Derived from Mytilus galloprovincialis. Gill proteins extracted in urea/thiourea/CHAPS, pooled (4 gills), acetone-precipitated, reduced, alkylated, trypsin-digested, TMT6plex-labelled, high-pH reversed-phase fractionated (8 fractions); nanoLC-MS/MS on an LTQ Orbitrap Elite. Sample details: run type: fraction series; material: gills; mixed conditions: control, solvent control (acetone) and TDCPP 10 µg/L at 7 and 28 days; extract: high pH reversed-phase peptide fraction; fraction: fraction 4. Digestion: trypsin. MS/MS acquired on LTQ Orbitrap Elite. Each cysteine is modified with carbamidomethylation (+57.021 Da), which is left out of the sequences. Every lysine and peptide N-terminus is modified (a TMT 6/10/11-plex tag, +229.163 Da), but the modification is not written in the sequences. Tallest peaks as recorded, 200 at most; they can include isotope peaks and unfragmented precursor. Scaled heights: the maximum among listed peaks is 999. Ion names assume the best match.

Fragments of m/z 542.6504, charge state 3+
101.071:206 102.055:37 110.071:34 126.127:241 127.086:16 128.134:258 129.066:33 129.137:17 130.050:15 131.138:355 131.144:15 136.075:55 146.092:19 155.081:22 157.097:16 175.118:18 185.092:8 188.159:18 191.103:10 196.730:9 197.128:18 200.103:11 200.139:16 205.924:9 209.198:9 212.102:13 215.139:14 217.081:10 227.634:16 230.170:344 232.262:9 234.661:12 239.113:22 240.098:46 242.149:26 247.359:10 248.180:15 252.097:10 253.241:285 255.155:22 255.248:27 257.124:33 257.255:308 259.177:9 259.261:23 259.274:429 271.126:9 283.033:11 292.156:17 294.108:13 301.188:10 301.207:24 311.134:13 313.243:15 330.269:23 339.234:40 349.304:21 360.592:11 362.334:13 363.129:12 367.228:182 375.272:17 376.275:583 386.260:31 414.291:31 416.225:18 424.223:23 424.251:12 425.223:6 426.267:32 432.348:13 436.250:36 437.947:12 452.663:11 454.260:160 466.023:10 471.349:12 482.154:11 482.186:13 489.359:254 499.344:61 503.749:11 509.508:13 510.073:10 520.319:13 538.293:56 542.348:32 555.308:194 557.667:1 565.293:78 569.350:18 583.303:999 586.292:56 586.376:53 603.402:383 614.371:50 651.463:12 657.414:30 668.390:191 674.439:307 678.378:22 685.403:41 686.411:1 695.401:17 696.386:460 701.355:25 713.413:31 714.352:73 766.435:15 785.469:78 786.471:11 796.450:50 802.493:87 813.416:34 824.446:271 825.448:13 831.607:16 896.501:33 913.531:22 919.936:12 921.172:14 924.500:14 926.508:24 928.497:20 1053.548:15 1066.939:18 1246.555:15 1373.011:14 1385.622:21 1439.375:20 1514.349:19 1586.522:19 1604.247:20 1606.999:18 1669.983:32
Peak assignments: y1 at 376.275, y2 at 489.359, y3 at 603.402, y4 at 674.439, y5 at 802.493, b1 at 367.228, b2 at 454.260, b2 2+ at 227.634, b3 at 583.303, b3 2+ at 292.156, b4 at 696.386, b5 at 824.446, y2-H2O at 471.349, y3-NH3 at 586.376, y4-NH3 at 657.414, y5-NH3 at 785.469, y6-NH3 at 913.531, b2-H2O at 436.250, b3-H2O at 565.293, b4-H2O at 678.378, a1 at 339.234, a2 at 426.267, a3 at 555.308, a4 at 668.390, a5 at 796.450, internal QA at 200.103, internal SE at 217.081, internal IQ at 242.149, internal QQ at 257.124, Imm-Q at 101.071, Imm-E at 102.055, Imm-H at 110.071, intact tag at 230.170, tag reporter at 126.127, tag reporter at 128.134, tag reporter at 129.137, tag reporter at 131.138, tag reporter at 131.144, y5-NH3 isotope at 786.471, b5 isotope at 825.448
Hits:
* HSEIQQANIK [near certain, 99%]
Calculated monoisotopic mass: 1624.9302 Da
Precursor mass error: -0.5 ppm
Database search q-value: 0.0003
Protein: Beta'-coat protein (MGAL_10B047961, A0A8B6CNW7)
Species: Mytilus galloprovincialis
Measured neutral mass: 1624.929 Da
Order not fixed by the main ion series: none